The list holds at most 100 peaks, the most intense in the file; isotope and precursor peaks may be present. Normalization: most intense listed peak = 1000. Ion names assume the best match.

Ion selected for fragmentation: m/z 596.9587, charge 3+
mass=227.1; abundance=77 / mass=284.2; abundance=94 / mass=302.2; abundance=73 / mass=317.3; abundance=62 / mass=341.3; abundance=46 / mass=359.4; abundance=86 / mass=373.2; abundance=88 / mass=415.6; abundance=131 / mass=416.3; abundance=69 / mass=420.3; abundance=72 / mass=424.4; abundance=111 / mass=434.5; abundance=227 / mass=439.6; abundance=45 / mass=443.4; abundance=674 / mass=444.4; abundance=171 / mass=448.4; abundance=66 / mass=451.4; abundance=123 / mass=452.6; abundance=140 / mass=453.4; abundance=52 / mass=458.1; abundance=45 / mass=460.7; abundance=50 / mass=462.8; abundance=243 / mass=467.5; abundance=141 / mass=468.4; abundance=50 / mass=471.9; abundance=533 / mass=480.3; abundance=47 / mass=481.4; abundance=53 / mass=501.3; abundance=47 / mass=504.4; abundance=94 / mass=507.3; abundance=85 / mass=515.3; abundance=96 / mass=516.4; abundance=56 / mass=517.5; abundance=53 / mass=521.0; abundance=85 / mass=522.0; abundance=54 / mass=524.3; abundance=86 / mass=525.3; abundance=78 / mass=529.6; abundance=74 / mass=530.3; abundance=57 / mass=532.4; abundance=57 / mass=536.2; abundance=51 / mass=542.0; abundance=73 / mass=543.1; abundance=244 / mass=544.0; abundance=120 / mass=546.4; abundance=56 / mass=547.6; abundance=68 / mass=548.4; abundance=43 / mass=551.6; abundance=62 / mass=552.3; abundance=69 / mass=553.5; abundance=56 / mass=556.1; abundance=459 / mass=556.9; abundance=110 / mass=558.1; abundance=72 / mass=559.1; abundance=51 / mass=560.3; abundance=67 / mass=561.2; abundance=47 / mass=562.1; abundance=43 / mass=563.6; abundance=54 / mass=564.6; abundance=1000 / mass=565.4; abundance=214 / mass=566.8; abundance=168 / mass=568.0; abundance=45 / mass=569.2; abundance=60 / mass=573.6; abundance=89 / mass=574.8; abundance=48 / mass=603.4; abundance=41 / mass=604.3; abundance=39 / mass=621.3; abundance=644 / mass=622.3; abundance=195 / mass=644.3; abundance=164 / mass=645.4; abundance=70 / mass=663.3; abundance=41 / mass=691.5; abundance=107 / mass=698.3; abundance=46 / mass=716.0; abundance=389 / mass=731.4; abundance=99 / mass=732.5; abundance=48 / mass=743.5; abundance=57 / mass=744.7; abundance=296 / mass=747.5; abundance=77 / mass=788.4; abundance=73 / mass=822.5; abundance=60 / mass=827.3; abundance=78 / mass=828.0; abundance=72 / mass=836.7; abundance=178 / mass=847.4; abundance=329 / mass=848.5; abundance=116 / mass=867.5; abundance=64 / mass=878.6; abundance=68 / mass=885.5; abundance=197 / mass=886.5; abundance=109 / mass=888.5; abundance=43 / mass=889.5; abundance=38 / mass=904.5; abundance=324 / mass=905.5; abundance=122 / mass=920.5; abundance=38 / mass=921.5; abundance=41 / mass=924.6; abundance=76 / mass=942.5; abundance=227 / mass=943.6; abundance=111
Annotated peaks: y3 +PSV = 302.2 | y5 +RG = 515.3 | y6 +E = 644.3 | y7 +S = 731.4 | y8 +G = 788.4 | y9 +P = 885.5 | y9²⁺ = 443.4 | y10 +G = 942.5 | y10²⁺ = 471.9 | b1 +(itraq8)-D = 420.3 | b2 +S = 507.3 | b3 +N = 621.3 | b5 +PE = 847.4 | b6 +G = 904.5 | b9²⁺ +PGS = 573.6 | b11²⁺ +ER = 716.0 | b12²⁺ +G = 744.7 | b14²⁺ +PS = 836.7 | y3-H2O = 284.2 | y4-H2O = 341.3 | b3-H2O = 603.4 | b8-H2O²⁺ = 521.0 | b9-H2O²⁺ = 564.6 | b3 13C = 622.3 | y6 13C = 645.4 | y7 13C = 732.5 | b5 13C = 848.5 | b6 13C = 905.5 | y10 13C = 943.6
Sequence: (itraq8)-DSNPEGPGSERGPSV (confident)
Mods: an iTRAQ 8-plex tag on the N-terminus
Explained intensity: 52%
Bonds covered: 12 of 14
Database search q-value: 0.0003
Protein match: U5 small nuclear ribonucleoprotein TSSC4 (Tssc4, Q5XIB1)
Residues: 303-317
Precursor neutral mass: 1787.854 Da
Stretches of unproven order: P4-E5, P13-S14

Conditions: The sample analysed here came from Rattus rattus. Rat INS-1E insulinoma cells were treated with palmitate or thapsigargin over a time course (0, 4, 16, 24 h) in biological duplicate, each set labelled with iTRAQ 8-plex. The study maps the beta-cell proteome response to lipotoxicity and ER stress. Sample details: material: INS-1E insulinoma cells; strain: INS-1E. The proteins had been digested by trypsin. Acquired on LTQ Orbitrap Velos with CID. Fragment masses are of low resolution, good to about 0.5 m/z.